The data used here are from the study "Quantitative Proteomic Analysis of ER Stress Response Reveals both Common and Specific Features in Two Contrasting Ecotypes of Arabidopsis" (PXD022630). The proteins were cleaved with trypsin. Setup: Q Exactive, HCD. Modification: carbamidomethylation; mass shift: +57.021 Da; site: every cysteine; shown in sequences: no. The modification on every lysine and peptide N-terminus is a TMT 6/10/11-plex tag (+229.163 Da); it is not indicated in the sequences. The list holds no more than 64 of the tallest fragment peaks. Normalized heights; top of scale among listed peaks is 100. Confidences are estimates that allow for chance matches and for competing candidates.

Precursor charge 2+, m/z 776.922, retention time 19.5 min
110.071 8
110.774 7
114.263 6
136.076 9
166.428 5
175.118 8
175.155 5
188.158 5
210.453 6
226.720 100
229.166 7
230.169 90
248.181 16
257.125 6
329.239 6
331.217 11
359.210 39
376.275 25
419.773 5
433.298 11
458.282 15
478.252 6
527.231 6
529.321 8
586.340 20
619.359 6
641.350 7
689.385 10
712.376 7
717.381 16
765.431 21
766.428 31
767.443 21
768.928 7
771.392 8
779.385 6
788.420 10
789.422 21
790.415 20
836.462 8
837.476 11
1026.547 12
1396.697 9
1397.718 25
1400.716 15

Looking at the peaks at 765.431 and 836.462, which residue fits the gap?
Measured gap 71.031 versus residue mass 71.037: a match to alanine (A).

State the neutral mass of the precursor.
Evaluating 2 × (m/z − 1.00728) gives 1551.829 Da.

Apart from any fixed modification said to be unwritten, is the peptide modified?
No, there is none to report.

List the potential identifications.
EVAGMAPYEK - 0.99

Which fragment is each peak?
230.169 -> intact tag | 359.210 -> b1+ | 376.275 -> y1+ | 765.431 -> y4+ | 586.340 -> b4+ | 717.381 -> b5+ | 458.282 -> b2+ | 331.217 -> a1+ | 788.420 -> b6+ | 689.385 -> a5+ | 136.076 -> Imm-Y | 529.321 -> b3+ | 836.462 -> y5+

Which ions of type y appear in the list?
y1, y4 and y5.

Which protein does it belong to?
Large ribosomal subunit protein eL36z (RPL36A, O80929), residues 49 to 58; it is shared, with other genes numbering 3.

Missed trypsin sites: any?
The peptide contains none.